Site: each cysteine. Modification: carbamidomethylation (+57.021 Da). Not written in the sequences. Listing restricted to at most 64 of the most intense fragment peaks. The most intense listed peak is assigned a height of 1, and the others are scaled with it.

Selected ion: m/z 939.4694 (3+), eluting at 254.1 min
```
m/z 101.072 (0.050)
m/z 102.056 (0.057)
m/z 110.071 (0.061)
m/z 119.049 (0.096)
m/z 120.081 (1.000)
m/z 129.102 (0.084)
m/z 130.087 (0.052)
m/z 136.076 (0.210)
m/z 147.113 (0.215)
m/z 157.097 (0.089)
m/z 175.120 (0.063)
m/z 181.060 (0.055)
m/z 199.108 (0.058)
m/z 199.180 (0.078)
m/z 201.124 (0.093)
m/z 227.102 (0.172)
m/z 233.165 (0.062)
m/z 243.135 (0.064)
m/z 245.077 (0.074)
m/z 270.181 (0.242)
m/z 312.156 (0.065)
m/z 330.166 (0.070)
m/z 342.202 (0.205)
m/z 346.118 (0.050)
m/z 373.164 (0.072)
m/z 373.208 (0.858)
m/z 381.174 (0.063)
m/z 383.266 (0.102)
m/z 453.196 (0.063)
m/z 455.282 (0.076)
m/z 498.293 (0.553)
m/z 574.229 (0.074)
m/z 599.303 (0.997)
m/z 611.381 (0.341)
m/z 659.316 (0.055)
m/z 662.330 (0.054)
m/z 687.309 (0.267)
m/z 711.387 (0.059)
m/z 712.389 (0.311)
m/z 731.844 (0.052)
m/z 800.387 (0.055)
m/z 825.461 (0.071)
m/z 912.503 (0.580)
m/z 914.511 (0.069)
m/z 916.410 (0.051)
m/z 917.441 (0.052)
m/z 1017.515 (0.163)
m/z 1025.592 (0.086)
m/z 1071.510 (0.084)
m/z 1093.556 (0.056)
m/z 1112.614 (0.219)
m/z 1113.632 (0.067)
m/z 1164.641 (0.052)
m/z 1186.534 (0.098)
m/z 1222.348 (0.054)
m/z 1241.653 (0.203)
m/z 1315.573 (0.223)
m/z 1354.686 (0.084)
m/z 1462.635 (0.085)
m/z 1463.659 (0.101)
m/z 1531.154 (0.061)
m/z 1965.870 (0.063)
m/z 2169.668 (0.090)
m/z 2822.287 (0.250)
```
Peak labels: {"y1": 147.113, "y3": 373.208, "y5": 599.303, "y6": 712.389, "y7": 825.461, "y8": 912.503, "y9": 1025.592, "y10": 1112.614, "y11": 1241.653, "b5": 574.229, "b6": 687.309, "b7": 800.387, "b10": 1071.510, "b11": 1186.534, "b12": 1315.573, "b13": 1462.635, "y1-H2O": 129.102, "y1-NH3": 130.087, "a6": 659.316, "internal GV": 157.097, "internal PE-CO": 199.108, "internal SI": 201.124, "internal PE": 227.102, "internal IE": 243.135, "internal DE": 245.077, "internal IES-H2O": 312.156, "internal IES": 330.166, "internal DIL": 342.202, "internal CAN": 346.118, "internal PEPE": 453.196, "imm. E": 102.056, "imm. F": 120.081}
Leading candidate: LCANDILDGVDEFIESISLLPEPEK
Estimated confidence: 0.99
Modified residues: only the fixed ones
Chemical formula: C124H198N28O44S
Protein match: GATOR2 complex protein WDR59 (WDR59, Q6PJI9)
Residues: 323-347
Taxon: Homo sapiens
Neutral mass: 2815.386 Da

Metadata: Species of origin: Homo sapiens. Sample details: material: cell line; strain: TOV112DR. The protease here was trypsin. Frag. method: HCD.